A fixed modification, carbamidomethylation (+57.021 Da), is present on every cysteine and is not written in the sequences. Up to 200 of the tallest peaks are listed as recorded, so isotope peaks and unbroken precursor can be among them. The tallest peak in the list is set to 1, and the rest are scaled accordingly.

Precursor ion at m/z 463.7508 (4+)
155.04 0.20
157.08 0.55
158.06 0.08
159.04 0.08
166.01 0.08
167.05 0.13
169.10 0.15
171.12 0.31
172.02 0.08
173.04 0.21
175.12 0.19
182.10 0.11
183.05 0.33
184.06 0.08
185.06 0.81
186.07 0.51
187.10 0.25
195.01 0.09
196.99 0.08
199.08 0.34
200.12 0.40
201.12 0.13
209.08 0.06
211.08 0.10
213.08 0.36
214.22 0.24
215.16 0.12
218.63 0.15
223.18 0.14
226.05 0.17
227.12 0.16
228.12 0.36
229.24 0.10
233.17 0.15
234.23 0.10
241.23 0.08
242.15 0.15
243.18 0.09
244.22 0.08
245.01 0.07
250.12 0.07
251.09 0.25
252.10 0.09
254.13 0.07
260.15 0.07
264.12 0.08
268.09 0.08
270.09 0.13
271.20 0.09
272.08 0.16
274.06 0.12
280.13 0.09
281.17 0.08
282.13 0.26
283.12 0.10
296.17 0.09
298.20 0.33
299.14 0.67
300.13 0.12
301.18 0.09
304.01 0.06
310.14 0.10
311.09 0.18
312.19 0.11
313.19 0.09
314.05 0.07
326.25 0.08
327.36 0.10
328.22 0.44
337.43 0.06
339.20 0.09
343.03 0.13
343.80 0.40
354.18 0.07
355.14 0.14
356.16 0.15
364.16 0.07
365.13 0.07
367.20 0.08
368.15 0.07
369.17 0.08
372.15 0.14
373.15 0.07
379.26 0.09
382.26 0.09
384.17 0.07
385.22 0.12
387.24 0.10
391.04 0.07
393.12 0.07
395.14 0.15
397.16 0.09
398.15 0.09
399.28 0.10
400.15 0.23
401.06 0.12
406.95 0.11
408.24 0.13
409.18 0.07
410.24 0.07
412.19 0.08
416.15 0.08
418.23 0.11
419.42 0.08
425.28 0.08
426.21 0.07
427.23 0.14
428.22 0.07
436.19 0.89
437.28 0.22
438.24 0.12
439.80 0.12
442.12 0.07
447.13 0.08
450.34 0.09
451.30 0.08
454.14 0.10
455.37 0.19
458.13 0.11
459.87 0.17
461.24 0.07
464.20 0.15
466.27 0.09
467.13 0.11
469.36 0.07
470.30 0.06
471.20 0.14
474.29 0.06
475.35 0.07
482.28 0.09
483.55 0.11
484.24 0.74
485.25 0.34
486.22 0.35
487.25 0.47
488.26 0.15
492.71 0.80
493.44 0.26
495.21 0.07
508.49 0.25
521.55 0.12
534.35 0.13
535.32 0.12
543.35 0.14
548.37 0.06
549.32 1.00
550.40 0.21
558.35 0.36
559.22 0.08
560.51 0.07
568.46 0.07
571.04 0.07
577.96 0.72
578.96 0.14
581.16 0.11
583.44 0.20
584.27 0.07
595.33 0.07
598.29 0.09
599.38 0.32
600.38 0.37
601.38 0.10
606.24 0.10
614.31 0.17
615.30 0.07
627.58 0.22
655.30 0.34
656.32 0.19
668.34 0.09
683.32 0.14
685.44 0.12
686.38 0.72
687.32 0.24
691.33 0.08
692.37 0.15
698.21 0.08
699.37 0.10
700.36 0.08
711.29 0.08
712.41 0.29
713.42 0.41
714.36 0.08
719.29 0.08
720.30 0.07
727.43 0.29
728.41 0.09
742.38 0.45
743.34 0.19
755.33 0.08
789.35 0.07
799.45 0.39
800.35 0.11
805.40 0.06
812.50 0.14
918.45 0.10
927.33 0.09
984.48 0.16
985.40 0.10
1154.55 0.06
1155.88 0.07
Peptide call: GDVQAQVGLGQLHLHGGR(+10.01), very high
Modified residues: a heavy SILAC label on R18 | Formula: C72[13C]6H128N24[15N]4O24 | Precursor mass error: +0.1 ppm | Backbone bonds with an ion: 15 of 17 | Source protein: Protein sel-1 homolog 1 (SEL1L, Q9UBV2) | Taxon: Homo sapiens | Measured neutral mass: 1850.974 Da
Fragment annotation: 155.04 b2-H2O; 167.05 y1-H2O; 173.04 b2; 185.06 y1; 242.15 y2; 254.13 b3-H2O; 272.08 b3; 282.13 y3-NH3; 299.14 y3; 343.80 y6++; 400.15 b4; 418.23 y4-H2O; 436.19 y4; 437.28 y4 isotope; 454.14 b5-NH3 or b10-H2O++; 471.20 b5; 492.71 y9++; 549.32 y5; 550.40 y5 isotope; 577.96 y11++; 599.38 b6 or y17+++; 627.58 y12++; 668.34 y6-H2O; 686.38 y6; 687.32 y6 isotope; 691.33 y13++; 755.33 b8; 799.45 y7; 800.35 y7 isotope; 984.48 y9; 985.40 y9 isotope; 1154.55 y11

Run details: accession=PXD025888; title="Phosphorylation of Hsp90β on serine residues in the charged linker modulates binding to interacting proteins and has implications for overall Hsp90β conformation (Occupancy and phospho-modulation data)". Organism(s): Homo sapiens. Run on Orbitrap Fusion. MS2 resolution: low (0.5 m/z tolerance).